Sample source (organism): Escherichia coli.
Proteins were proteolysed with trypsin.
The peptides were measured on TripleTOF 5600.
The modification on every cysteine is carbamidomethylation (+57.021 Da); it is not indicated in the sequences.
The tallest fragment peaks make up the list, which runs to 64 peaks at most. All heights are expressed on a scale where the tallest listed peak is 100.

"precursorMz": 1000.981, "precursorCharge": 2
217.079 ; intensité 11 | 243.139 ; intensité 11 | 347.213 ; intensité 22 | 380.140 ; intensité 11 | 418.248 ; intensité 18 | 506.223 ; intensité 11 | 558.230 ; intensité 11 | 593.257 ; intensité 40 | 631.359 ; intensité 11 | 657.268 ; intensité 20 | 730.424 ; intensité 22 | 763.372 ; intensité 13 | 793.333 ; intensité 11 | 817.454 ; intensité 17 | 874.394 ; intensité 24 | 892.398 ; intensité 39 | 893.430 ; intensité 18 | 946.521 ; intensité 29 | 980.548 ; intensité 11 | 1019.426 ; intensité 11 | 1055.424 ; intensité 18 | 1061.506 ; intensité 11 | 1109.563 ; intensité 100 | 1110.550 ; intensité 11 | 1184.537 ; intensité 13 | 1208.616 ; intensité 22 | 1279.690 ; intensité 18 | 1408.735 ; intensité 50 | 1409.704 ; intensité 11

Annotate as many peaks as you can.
{"y10": 1109.563, "b5": 593.257, "b8": 892.398, "b8-H2O": 874.394, "y7": 730.424, "y11": 1208.616, "y4": 418.248, "y8": 817.454, "b2": 217.079, "b3": 380.140, "internal-EYNV": 506.223, "y6": 631.359, "b7": 793.333}

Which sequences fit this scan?
SEYNVEAVYESVNVATAR
Conf.: confident

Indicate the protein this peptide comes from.
Peptide chain release factor 3 (prfC, P0A7I6), residues 455 to 472.